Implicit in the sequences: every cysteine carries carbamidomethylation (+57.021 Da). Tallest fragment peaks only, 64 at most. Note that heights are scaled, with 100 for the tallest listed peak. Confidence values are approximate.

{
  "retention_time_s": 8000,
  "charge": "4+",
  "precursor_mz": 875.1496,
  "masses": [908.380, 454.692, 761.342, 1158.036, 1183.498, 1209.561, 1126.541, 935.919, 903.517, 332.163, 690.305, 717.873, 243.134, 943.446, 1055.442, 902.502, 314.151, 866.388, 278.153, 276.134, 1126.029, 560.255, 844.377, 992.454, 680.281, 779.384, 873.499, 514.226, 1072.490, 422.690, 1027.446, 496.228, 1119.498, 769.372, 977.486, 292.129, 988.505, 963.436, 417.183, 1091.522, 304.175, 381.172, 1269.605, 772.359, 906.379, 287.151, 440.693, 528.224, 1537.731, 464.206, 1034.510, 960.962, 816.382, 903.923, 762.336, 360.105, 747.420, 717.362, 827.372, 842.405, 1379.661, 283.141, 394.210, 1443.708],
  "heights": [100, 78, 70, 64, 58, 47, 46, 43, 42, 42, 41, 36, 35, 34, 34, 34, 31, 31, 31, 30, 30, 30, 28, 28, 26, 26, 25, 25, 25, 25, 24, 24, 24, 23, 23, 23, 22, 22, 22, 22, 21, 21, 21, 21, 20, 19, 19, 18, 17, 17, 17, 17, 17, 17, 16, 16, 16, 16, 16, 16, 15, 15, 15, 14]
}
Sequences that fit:
#1 FRCPEAM[Oxidation]FQPSFLGM[Oxidation]ESAGIHETSYNSIMK - confident, 99%
Modifications: oxidation on M7 and oxidation on M15
Chemical formula: C152H229N39O48S4
Explained intensity: 58%
Bond coverage: 16 of 29
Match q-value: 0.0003
Species: Caenorhabditis elegans
Observed mass: 3496.569 Da
Residues the ladder does not order: F1-R2, P4-E5, P10-F12, G14-E16, S17-A18, G19-I20, S24-I28, M29-K30
Peak annotations: 276.134 -> int. FQ, 278.153 -> y2, 287.151 -> b2-NH3, 304.175 -> b2, 314.151 -> int. PSF-H2O, 332.163 -> int. PSF, 381.172 -> b6++, 454.692 -> b7++, 464.206 -> b3, 528.224 -> b8++, 690.305 -> b5, 761.342 -> b6, 769.372 -> y14++, 772.359 -> y21+++, 842.405 -> y7, 844.377 -> b7-CH4SO, 903.923 -> y17-CH4SO++, 908.380 -> b7, 935.919 -> y17++, 943.446 -> y8, 992.454 -> y18++, 1027.446 -> a8, 1055.442 -> b8, 1072.490 -> y9, 1119.498 -> b9-CH4SO, 1126.029 -> y21-CH4SO++, 1158.036 -> y21++, 1183.498 -> b9, 1209.561 -> y10, 1379.661 -> y12, 1537.731 -> y14

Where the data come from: Species in the dataset: Caenorhabditis elegans and Homo sapiens. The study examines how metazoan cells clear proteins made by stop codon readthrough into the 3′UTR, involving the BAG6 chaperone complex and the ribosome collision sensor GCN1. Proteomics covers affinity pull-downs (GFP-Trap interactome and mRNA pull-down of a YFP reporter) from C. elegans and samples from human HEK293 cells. Proteolysis: trypsin. Fragmentation by HCD; spectra measured on Q Exactive HF.